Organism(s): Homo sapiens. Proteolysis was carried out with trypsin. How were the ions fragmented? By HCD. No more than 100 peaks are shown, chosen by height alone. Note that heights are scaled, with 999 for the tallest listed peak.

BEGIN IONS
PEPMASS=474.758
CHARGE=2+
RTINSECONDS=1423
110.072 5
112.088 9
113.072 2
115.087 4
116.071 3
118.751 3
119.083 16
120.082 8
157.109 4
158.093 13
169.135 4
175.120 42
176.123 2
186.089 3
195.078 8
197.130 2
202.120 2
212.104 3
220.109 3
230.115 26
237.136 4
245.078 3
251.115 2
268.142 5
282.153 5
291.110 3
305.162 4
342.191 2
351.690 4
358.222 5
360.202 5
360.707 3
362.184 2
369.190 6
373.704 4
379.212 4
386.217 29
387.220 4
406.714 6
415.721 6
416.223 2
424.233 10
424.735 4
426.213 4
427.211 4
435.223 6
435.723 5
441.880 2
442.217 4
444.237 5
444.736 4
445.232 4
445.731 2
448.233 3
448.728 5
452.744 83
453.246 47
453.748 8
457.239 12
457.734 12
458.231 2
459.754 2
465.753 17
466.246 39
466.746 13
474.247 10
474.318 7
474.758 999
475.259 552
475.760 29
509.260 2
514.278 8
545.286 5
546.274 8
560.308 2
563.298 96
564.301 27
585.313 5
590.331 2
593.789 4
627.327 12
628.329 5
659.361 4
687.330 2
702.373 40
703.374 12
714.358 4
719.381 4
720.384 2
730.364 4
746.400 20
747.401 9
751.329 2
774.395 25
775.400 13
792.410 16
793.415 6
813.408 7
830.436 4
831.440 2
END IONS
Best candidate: TQRPSGFR (confident, 99%)
Mods: none; Elemental formula: C40H65N15O12; Theoretical neutral mass: 947.4937 Da; Cleavages seen: 7 of 7; Neutral mass: 947.501 Da; Order not fixed by the main ion series: none
Fragment annotation: 112.088 imm R-NH3; 120.082 imm F; 157.109 y1-H2O; 158.093 y1-NH3; 175.120 y1; 176.123 y1 iso1; 202.120 a2; 212.104 b2-H2O; 230.115 b2; 282.153 y5(2+); 305.162 y2-NH3; 351.690 y6-NH3(2+); 358.222 a3; 360.202 y6(2+); 360.707 y6(2+) iso1; 362.184 y3-NH3; 369.190 b3-NH3; 379.212 y3; 386.217 b3; 387.220 b3 iso1; 415.721 y7-NH3(2+); 416.223 y7-NH3(2+) iso1; 424.233 y7(2+); 424.735 y7(2+) iso1; 448.233 y4-H2O; 465.753 p-H2O(2+); 466.246 y4; 474.758 p(2+); 475.259 p(2+) iso1; 475.760 p(2+) iso2; 545.286 y5-H2O; 546.274 y5-NH3; 563.298 y5; 564.301 y5 iso1; 627.327 b6; 628.329 b6 iso1; 702.373 y6-NH3; 703.374 y6-NH3 iso1; 746.400 a7; 747.401 a7 iso1; 774.395 b7; 775.400 b7 iso1; 830.436 y7-NH3; 831.440 y7-NH3 iso1